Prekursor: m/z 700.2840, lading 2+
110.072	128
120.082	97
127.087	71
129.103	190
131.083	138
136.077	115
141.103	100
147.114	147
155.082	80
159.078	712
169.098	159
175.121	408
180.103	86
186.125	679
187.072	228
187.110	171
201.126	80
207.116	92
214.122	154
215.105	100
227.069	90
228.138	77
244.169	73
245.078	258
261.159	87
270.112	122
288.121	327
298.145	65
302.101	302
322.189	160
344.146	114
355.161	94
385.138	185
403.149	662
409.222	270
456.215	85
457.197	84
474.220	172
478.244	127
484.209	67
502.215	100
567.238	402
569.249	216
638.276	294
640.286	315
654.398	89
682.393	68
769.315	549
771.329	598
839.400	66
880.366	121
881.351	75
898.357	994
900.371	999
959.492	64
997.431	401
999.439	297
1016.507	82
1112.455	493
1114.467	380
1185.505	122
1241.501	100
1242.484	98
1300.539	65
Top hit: TGEDVE(-18.01)M(+15.99)AC(+57.02)SFR (confidence 0.85)
Formula: C56H86N16O22S2; Calculated mass: 1398.5544 Da; Explained intensity: 54%; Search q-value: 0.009; Source protein: V-set and transmembrane domain-containing protein 2-like protein (VSTM2L, Q96N03)
Interpreted peaks:
110.072	128 [n/a]
120.082	97 [imm. F]
127.087	71 [n/a]
129.103	190 [n/a]
131.083	138 [a2]
136.077	115 [n/a]
141.103	100 [n/a]
147.114	147 [n/a]
155.082	80 [n/a]
159.078	712 [b2]
169.098	159 [n/a]
175.121	408 [y1]
180.103	86 [n/a]
186.125	679 [n/a]
187.072	228 [int GE]
187.110	171 [int DV-28]
201.126	80 [n/a]
207.116	92 [n/a]
214.122	154 [n/a]
215.105	100 [int DV]
227.069	90 [int ED-18]
228.138	77 [n/a]
244.169	73 [n/a]
245.078	258 [int ED]
261.159	87 [n/a]
270.112	122 [b3-18]
288.121	327 [b3]
298.145	65 [n/a]
302.101	302 [int GED]
322.189	160 [y2]
344.146	114 [int EDV]
355.161	94 [n/a]
385.138	185 [b4-18]
403.149	662 [b4]
409.222	270 [y3]
456.215	85 [n/a]
457.197	84 [n/a]
474.220	172 [a5]
478.244	127 [n/a]
484.209	67 [b5-18]
502.215	100 [b5]
567.238	402 [n/a]
569.249	216 [y4]
638.276	294 [n/a]
640.286	315 [y5]
654.398	89 [n/a]
682.393	68 [n/a]
769.315	549 [y6-18]
771.329	598 [n/a]
839.400	66 [n/a]
880.366	121 [n/a]
881.351	75 [n/a]
898.357	994 [y7]
900.371	999 [n/a]
959.492	64 [n/a]
997.431	401 [y8]
999.439	297 [n/a]
1016.507	82 [n/a]
1112.455	493 [y9]
1114.467	380 [n/a]
1185.505	122 [n/a]
1241.501	100 [y10]
1242.484	98 [n/a]
1300.539	65 [n/a]

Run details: This one is from Homo sapiens. Experimental condition: strain: LNCaP; material: cells; health: prostate cancer; genotype: overexpression of 3xFlag-VSTM2L; treatment: anti-Flag pull-down of VSTM2L; extract: anti-Flag immunoprecipitate, gel bands. Proteins were cut into peptides with trypsin. MS instrument: Q Exactive HF | fragmentation: HCD.